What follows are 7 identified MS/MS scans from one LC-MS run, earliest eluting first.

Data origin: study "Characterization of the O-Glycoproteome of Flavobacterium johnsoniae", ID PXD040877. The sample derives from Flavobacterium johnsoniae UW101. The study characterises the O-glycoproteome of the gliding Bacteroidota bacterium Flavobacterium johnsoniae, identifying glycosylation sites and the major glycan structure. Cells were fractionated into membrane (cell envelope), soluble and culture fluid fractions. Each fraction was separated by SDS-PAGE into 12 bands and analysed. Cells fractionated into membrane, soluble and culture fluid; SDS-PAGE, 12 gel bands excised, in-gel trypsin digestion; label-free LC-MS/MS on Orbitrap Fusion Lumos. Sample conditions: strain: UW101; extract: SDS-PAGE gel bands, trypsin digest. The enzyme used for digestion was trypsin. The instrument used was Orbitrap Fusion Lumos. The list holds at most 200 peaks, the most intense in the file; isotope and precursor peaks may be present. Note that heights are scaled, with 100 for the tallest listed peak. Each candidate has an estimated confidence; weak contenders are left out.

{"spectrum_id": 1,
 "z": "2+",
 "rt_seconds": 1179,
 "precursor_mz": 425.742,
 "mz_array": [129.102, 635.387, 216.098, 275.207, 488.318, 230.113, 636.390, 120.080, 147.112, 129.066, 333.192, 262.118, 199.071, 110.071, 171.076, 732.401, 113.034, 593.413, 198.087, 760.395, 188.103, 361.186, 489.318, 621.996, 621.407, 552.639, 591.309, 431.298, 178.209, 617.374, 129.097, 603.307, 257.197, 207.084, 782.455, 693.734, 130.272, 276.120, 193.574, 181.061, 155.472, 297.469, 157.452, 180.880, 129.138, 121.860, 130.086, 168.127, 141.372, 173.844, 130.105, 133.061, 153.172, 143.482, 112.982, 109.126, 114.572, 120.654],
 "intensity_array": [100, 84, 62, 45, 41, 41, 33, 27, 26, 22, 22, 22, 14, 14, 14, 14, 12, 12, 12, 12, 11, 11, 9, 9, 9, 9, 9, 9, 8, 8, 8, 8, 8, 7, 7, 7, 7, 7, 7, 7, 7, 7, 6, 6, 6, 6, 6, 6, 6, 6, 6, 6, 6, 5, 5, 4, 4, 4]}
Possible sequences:
1. TNFGGVKK 99%
Calculated monoisotopic mass: 849.4709 Da
Cleavages seen: 5 of 7
Residues whose order the peaks leave open: T1-N2, G5-V6
Ion assignments:
m/z 147.11: y1
m/z 275.21: y2
m/z 431.30: y4
m/z 488.32: y5
m/z 635.39: y6
m/z 216.10: b2
m/z 129.10: y1-H2O
m/z 130.09: y1-NH3
m/z 257.20: y2-H2O
m/z 732.40: y7-NH3
m/z 198.09: b2-H2O
m/z 199.07: b2-NH3
m/z 188.10: a2
m/z 262.12: internal NF
m/z 361.19: internal FGGV
m/z 120.08: imm. F
m/z 130.11: y1-H2O isotope
m/z 489.32: y5 isotope
m/z 636.39: y6 isotope

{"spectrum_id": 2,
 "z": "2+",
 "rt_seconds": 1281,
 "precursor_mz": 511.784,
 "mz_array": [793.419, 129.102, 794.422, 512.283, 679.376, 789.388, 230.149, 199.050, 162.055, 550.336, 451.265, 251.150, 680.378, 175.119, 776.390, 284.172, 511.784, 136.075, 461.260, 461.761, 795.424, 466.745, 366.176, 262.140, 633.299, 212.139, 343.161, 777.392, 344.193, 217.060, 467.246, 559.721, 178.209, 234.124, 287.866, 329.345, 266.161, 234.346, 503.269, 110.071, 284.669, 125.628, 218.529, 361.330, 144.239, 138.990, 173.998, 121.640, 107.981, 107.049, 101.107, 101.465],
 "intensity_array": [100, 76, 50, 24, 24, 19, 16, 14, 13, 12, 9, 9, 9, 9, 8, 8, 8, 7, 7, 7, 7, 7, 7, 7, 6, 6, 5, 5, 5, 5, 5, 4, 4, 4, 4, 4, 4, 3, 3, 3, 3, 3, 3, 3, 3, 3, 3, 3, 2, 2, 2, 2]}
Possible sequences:
1. TKNEVIYR 99%
Calculated monoisotopic mass: 1021.5556 Da
Cleavages seen: 6 of 7
Residues whose order the peaks leave open: I6-Y7
Ion assignments:
m/z 175.12: y1
m/z 451.27: y3
m/z 550.34: y4
m/z 679.38: y5
m/z 793.42: y6
m/z 461.26: y7^2
m/z 230.15: b2
m/z 344.19: b3
m/z 776.39: y6-NH3
m/z 212.14: b2-H2O
m/z 503.27: p-NH3^2
m/z 511.78: p^2
m/z 343.16: internal NEV
m/z 101.11: imm. K
m/z 136.08: imm. Y
m/z 461.76: y7^2 isotope
m/z 680.38: y5 isotope
m/z 777.39: y6-NH3 isotope
m/z 794.42: y6 isotope
m/z 795.42: y6 2nd isotope

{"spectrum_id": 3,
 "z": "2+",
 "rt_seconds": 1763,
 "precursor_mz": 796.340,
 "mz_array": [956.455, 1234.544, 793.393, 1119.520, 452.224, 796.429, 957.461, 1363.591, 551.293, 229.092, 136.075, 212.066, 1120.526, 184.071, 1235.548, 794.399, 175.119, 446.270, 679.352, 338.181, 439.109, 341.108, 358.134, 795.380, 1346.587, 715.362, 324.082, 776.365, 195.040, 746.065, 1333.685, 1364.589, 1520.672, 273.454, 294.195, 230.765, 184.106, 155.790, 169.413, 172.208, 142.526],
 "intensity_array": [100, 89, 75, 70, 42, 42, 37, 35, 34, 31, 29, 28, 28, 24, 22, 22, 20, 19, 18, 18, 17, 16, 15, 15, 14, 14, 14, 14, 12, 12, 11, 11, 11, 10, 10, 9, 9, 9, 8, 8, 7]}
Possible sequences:
1. NNEDYYNQVNYR 99%
Calculated monoisotopic mass: 1590.6699 Da
Cleavages seen: 10 of 11
Residues whose order the peaks leave open: none
Ion assignments:
m/z 175.12: y1
m/z 338.18: y2
m/z 452.22: y3
m/z 551.29: y4
m/z 679.35: y5
m/z 793.39: y6
m/z 956.46: y7
m/z 1119.52: y8
m/z 1234.54: y9
m/z 1363.59: y10
m/z 229.09: b2
m/z 358.13: b3
m/z 776.37: y6-NH3
m/z 212.07: b2-NH3
m/z 341.11: b3-NH3
m/z 136.08: imm. Y
m/z 794.40: y6 isotope
m/z 957.46: y7 isotope
m/z 1120.53: y8 isotope
m/z 1235.55: y9 isotope
m/z 1364.59: y10 isotope

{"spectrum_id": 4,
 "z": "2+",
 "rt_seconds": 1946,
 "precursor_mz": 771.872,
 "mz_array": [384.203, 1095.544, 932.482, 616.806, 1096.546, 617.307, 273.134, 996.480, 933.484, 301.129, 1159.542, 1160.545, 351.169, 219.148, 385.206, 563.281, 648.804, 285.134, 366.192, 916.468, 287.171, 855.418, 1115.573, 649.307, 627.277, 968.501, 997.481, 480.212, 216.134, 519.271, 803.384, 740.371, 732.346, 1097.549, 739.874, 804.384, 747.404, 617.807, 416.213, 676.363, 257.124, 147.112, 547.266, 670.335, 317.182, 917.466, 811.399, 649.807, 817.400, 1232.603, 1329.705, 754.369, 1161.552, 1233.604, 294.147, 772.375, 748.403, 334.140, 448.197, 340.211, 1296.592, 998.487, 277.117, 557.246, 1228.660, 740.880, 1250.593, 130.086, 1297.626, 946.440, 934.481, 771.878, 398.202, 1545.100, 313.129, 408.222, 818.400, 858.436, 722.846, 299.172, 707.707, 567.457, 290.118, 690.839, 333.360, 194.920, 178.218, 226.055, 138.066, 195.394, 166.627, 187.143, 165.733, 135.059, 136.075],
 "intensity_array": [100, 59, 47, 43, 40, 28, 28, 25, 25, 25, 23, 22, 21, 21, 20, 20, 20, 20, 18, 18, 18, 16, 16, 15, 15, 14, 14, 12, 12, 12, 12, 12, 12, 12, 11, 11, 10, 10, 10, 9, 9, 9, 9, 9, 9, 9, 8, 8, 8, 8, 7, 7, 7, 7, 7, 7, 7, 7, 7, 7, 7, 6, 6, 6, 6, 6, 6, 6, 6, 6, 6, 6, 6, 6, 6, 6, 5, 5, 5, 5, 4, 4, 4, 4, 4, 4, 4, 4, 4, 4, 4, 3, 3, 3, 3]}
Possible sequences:
1. VFHYGQAIFEGM[Oxidation]K 99%
Calculated monoisotopic mass: 1541.7337 Da
Cleavages seen: 10 of 12
Residues whose order the peaks leave open: V1-F2, G5-Q6
Ion assignments:
m/z 147.11: y1
m/z 294.15: y2
m/z 351.17: y3
m/z 480.21: y4
m/z 627.28: y5
m/z 740.37: y6
m/z 811.40: y7
m/z 996.48: y9
m/z 1159.54: y10
m/z 1296.59: y11
m/z 648.80: y11^2
m/z 384.20: b3
m/z 547.27: b4
m/z 732.35: b6
m/z 803.38: b7
m/z 916.47: b8
m/z 130.09: y1-NH3
m/z 277.12: y2-NH3
m/z 287.17: y3-CH4SO
m/z 334.14: y3-NH3
m/z 416.21: y4-CH4SO
m/z 563.28: y5-CH4SO
m/z 676.36: y6-CH4SO
m/z 747.40: y7-CH4SO
m/z 932.48: y9-CH4SO
m/z 1095.54: y10-CH4SO
m/z 1232.60: y11-CH4SO
m/z 616.81: y11-CH4SO^2
m/z 366.19: b3-H2O
m/z 219.15: a2
m/z 519.27: a4
m/z 739.87: p-CH4SO^2
m/z 771.88: p^2
m/z 257.12: internal GQA
m/z 448.20: internal FHY
m/z 136.08: imm. Y
m/z 385.21: b3 isotope
m/z 617.31: y11-CH4SO^2 isotope
m/z 617.81: y11-CH4SO^2 2nd isotope
m/z 649.31: y11^2 isotope
m/z 649.81: y11^2 2nd isotope
m/z 748.40: y7-CH4SO isotope
m/z 772.38: p^2 isotope
m/z 804.38: b7 isotope
m/z 917.47: b8 isotope
m/z 933.48: y9-CH4SO isotope
m/z 934.48: y9-CH4SO 2nd isotope
m/z 997.48: y9 isotope
m/z 998.49: y9 2nd isotope
m/z 1096.55: y10-CH4SO isotope
m/z 1097.55: y10-CH4SO 2nd isotope
m/z 1160.55: y10 isotope
m/z 1161.55: y10 2nd isotope
m/z 1233.60: y11-CH4SO isotope

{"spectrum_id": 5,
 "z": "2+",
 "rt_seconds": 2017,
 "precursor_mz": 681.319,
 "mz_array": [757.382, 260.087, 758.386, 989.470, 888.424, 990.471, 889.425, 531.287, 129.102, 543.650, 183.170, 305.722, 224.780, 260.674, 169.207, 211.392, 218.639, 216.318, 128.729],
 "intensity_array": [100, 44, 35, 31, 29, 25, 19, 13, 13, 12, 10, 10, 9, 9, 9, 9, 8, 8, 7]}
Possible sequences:
1. SGDLTMPEEINR 90%
Calculated monoisotopic mass: 1360.6293 Da
Cleavages seen: 5 of 11
Residues whose order the peaks leave open: S1-D3, P7-E8, E9-R12
Ion assignments:
m/z 531.29: y4
m/z 757.38: y6
m/z 888.42: y7
m/z 989.47: y8
m/z 260.09: b3
m/z 758.39: y6 isotope
m/z 889.43: y7 isotope
m/z 990.47: y8 isotope

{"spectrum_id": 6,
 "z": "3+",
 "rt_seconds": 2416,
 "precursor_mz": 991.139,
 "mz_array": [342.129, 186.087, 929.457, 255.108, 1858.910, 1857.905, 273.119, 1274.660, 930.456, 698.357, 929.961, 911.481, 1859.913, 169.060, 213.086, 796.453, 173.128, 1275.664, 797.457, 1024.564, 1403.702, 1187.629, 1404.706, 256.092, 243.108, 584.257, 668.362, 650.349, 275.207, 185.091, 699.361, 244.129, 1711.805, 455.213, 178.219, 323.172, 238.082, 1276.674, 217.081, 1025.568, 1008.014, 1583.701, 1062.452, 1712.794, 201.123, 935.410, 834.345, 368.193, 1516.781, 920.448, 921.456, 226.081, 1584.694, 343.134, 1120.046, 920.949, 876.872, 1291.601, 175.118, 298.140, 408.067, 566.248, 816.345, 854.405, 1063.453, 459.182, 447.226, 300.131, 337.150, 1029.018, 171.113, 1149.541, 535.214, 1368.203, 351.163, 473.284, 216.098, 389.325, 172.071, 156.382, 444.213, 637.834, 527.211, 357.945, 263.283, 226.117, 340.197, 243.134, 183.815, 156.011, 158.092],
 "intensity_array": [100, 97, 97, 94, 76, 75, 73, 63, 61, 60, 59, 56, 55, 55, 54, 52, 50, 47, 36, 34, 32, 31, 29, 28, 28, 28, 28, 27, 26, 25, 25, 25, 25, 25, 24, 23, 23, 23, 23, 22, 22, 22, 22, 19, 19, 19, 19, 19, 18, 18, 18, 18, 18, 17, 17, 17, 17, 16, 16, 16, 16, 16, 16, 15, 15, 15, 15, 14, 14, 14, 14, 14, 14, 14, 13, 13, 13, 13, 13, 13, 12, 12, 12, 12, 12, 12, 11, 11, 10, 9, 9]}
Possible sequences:
1. GQSIDTNQNGVPDELESYLDKTYEKK 90%
Calculated monoisotopic mass: 2970.4094 Da
Cleavages seen: 12 of 25
Residues whose order the peaks leave open: G1-Q2, I4-V11, P12-E14, T22-E24
Ion assignments:
m/z 275.21: y2
m/z 668.36: y5
m/z 796.45: y6
m/z 911.48: y7
m/z 1024.56: y8
m/z 1187.63: y9
m/z 1274.66: y10
m/z 637.83: y10^2
m/z 1403.70: y11
m/z 1516.78: y12
m/z 1857.91: y15
m/z 929.46: y15^2
m/z 186.09: b2
m/z 273.12: b3
m/z 650.35: y5-H2O
m/z 920.45: y15-H2O^2
m/z 1120.05: y19-NH3^2
m/z 169.06: b2-NH3
m/z 255.11: b3-H2O
m/z 256.09: b3-NH3
m/z 368.19: b4-H2O
m/z 158.09: a2
m/z 172.07: internal NG
m/z 173.13: internal SI-CO
m/z 185.09: internal PD-CO
m/z 201.12: internal SI
m/z 213.09: internal PD
m/z 216.10: internal QS
m/z 217.08: internal DT
m/z 243.11: internal NQ
m/z 243.13: internal EL
m/z 244.13: internal DK
m/z 300.13: internal QNG
m/z 342.13: internal PDE
m/z 455.21: internal PDEL
m/z 459.18: internal DTNQ
m/z 584.26: internal PDELE
m/z 343.13: internal PDE isotope
m/z 797.46: y6 isotope
m/z 920.95: y15-H2O^2 isotope
m/z 921.46: y15-H2O^2 2nd isotope
m/z 929.96: y15^2 isotope
m/z 930.46: y15^2 2nd isotope
m/z 1025.57: y8 isotope
m/z 1275.66: y10 isotope
m/z 1276.67: y10 2nd isotope
m/z 1404.71: y11 isotope
m/z 1858.91: y15 isotope
m/z 1859.91: y15 2nd isotope

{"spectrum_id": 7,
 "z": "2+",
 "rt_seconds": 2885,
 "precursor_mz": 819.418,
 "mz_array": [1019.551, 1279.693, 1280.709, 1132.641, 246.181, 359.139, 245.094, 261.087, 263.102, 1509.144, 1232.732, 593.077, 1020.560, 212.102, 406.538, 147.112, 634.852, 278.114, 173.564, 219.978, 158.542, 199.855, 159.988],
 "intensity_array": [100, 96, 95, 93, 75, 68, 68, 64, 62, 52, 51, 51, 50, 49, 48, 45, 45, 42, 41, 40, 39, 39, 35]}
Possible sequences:
1. NPM[Oxidation]FLNAAGVFDVVK 90%
Calculated monoisotopic mass: 1636.8283 Da
Cleavages seen: 6 of 14
Residues whose order the peaks leave open: N1-P2, N6-V13
Ion assignments:
m/z 147.11: y1
m/z 246.18: y2
m/z 1019.55: y10
m/z 1132.64: y11
m/z 1279.69: y12
m/z 212.10: b2
m/z 359.14: b3
m/z 245.09: internal PM[Oxidation]
m/z 263.10: internal FD
m/z 1020.56: y10 isotope